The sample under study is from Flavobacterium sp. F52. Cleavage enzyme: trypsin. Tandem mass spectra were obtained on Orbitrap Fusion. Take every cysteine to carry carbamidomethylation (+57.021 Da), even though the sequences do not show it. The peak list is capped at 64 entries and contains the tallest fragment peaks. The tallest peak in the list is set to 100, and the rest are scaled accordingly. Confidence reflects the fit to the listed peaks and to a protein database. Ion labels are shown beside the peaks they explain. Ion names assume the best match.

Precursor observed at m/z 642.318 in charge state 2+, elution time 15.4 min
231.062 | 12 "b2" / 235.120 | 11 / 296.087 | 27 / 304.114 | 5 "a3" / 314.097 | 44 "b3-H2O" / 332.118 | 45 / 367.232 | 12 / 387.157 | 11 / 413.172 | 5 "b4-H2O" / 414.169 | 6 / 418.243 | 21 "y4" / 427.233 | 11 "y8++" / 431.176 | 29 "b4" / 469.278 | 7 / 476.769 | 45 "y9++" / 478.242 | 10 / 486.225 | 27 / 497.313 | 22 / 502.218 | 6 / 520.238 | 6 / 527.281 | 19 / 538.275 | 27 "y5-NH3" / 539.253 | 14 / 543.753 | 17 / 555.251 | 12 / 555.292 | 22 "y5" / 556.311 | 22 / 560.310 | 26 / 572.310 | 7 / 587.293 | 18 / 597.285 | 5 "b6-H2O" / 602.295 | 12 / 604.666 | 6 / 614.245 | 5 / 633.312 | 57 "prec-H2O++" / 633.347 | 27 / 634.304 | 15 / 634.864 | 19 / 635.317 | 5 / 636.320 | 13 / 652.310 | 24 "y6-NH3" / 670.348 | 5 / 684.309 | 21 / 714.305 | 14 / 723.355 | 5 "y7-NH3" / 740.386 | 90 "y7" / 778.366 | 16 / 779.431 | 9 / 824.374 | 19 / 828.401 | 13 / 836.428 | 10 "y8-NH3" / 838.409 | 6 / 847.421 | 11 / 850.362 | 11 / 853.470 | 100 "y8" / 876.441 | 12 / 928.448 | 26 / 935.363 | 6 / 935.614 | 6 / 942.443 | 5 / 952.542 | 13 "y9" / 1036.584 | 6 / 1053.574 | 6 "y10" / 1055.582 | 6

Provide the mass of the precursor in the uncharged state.
1282.621 Da = 2 × (m/z − 1.00728).

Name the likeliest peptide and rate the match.
DDTVLANHSGVR - 99%

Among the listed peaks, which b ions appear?
b2 and b4.

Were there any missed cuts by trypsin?
Count: 0.